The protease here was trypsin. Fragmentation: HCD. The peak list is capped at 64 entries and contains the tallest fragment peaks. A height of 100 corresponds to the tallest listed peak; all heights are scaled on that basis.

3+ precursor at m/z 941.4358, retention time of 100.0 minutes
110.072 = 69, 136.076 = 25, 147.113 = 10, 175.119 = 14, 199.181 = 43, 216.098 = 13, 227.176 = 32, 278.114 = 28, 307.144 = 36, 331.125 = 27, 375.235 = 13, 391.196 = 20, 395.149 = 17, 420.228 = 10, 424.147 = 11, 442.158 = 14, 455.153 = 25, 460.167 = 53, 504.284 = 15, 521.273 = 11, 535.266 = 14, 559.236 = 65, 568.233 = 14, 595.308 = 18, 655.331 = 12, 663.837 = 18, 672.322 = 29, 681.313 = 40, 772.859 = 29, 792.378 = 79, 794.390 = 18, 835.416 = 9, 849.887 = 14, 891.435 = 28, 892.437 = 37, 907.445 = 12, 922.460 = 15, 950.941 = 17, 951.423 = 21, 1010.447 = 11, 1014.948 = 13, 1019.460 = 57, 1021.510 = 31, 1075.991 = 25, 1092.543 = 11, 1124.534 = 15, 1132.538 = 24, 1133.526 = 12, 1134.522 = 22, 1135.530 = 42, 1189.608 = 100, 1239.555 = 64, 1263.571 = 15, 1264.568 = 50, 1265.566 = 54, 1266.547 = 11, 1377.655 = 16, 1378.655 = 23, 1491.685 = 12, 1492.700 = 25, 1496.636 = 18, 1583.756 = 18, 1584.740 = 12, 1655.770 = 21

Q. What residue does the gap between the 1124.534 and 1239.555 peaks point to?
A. The two peaks differ by 115.021; this matches aspartate (D), residue mass 115.027.

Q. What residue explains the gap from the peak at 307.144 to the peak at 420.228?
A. The two peaks differ by 113.084; this matches leucine or isoleucine (L/I), residue mass 113.084.

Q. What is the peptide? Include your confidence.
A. (+42.01)-SSQDVLIHSDDPC(+57.02)HPANLIC(+57.02)TLC(+57.02)K
Confidence: very strong

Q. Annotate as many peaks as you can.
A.
ion	m/z
immonium H	110.072
y1	147.113
int LI-CO	199.181
int SQ	216.098
int LI	227.176
y2	307.144
int SQD	331.125
int PC(+57.02)H	395.149
y3	420.228
b4-H2O	442.158
int HSDD	455.153
b4	460.167
y4	521.273
b5	559.236
y10^2	595.308
y11-NH3^2	655.331
y11^2	663.837
b6	672.322
y5	681.313
y13^2	792.378
y6	794.390
y14^2	849.887
b8	922.460
y17-H2O^2	1010.447
b18^2	1014.948
y17^2	1019.460
y8	1021.510
y18^2	1075.991
y9	1092.543
b10	1124.534
y19^2	1132.538
y10	1189.608
b11	1239.555
b13	1496.636
y13	1583.756

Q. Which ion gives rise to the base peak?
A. m/z 1189.608 represents y10, namely the last 10 residues (PANLICTLCK), charge 1+.

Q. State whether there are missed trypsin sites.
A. Missed sites: 0.

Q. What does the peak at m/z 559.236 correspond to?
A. m/z 559.236 is assigned as b5, that is, the first 5 residues (SSQDV), charge 1+.

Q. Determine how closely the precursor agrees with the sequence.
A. m/z calculated: 941.4351. Resulting error: +0.8 ppm.